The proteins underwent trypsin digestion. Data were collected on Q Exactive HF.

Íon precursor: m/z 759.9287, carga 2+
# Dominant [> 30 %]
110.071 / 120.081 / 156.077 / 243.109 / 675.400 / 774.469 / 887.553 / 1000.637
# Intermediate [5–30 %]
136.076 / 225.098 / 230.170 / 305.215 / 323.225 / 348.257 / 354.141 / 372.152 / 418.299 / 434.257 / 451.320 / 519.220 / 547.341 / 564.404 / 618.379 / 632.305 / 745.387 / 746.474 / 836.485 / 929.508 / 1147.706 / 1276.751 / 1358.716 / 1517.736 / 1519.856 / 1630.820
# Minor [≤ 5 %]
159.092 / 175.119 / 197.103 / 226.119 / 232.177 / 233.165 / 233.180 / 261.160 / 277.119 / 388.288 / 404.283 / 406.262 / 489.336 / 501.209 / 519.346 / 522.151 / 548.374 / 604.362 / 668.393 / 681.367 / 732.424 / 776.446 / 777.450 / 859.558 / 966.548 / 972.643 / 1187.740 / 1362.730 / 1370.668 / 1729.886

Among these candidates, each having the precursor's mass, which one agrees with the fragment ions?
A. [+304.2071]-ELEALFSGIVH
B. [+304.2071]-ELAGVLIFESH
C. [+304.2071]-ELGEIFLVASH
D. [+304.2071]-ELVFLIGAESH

Best fit: B
Matches among the b and y ions: 3 for A, 15 for B, 6 for C and 7 for D.

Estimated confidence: very strong
Assigned peaks: 110.071 is imm. H, 120.081 is imm. F, 156.077 is y(1), 225.098 is y(2)-H2O, 233.165 is internal IF-CO, 243.109 is y(2), 261.160 is internal IF, 277.119 is internal FE, 305.215 is cleaved tag, 354.141 is y(3)-H2O, 372.152 is y(3), 406.262 is a(1), 434.257 is b(1), 501.209 is y(4)-H2O, 519.220 is y(4), 519.346 is a(2), 547.341 is b(2), 618.379 is b(3), 632.305 is y(5), 675.400 is b(4), 745.387 is y(6), 746.474 is a(5), 774.469 is b(5), 859.558 is a(6), 887.553 is b(6), 972.643 is a(7), 1000.637 is b(7), 1147.706 is b(8), 1276.751 is b(9)